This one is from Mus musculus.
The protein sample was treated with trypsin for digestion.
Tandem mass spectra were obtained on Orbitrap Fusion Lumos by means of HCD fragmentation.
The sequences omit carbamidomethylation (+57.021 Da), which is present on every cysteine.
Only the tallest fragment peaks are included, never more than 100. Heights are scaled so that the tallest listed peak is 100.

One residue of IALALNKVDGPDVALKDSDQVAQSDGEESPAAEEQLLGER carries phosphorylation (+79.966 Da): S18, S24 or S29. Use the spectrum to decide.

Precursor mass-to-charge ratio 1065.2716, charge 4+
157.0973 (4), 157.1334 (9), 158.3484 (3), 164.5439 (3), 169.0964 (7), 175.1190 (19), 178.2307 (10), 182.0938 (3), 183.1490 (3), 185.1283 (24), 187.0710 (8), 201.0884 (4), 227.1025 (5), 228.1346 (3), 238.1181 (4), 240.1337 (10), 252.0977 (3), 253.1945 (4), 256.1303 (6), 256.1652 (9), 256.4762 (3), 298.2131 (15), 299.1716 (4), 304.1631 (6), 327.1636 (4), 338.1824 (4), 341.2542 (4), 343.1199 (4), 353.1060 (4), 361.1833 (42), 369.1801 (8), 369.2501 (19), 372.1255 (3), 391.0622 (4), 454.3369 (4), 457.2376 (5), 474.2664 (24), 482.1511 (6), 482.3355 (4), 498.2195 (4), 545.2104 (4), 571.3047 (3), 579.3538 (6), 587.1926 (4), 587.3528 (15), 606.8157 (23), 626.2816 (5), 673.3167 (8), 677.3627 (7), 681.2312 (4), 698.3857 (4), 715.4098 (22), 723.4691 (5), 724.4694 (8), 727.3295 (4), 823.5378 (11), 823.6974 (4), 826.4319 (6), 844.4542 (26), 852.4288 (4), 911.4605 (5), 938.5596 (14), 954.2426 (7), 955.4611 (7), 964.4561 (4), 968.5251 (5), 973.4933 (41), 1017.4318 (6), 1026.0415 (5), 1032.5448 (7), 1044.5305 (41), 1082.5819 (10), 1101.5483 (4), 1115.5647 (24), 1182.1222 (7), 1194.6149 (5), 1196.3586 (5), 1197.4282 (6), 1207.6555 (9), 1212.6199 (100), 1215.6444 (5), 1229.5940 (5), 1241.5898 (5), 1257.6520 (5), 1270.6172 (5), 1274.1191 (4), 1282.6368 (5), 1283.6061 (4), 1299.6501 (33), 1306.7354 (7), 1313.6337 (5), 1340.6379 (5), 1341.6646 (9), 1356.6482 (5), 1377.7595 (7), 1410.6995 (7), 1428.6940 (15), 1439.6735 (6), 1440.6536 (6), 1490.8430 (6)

What is seen for y12 at 1299.6501 and y13 at 1428.6940 fits S24 and does not fit S29. b19 2+ at 968.5251 and b20 2+ at 1032.5448 can be matched with the modification on S24, but not with it on S18. The modified site is S24, giving IALALNKVDGPDVALKDSDQVAQS(+79.97)DGEESPAAEEQLLGER.

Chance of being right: 0.95
What each peak is:
157.1334	a2
169.0964	int(PA)
175.1190	y1
185.1283	b2
187.0710	int(GE)
201.0884	int(AE)
228.1346	int(LN)
238.1181	int(SPA-H2O)
240.1337	int(PAA)
256.1303	int(SPA)
256.1652	int(ALA)
298.2131	b3
299.1716	int(ALN)
304.1631	y2
327.1636	int(SPAA)
341.2542	a4
361.1833	y3
369.2501	b4
454.3369	a5
457.2376	y4-NH3
474.2664	y4
482.3355	b5
498.2195	int(PAAEE)
579.3538	b6-NH3
587.3528	y5
606.8157	y11 2+
626.2816	int(PAAEEQ)
698.3857	y6-NH3
715.4098	y6
724.4694	b7
823.5378	b8
826.4319	y7-H2O
844.4542	y7
938.5596	b9
968.5251	b19 2+
973.4933	y8
1032.5448	b20 2+
1044.5305	y9
1115.5647	y10
1194.6149	y11-H2O
1207.6555	b12
1212.6199	y11
1282.6368	y12-NH3
1299.6501	y12
1306.7354	b13
1313.6337	b25-H2O 2+
1377.7595	b14
1410.6995	y13-H2O
1428.6940	y13
1490.8430	b15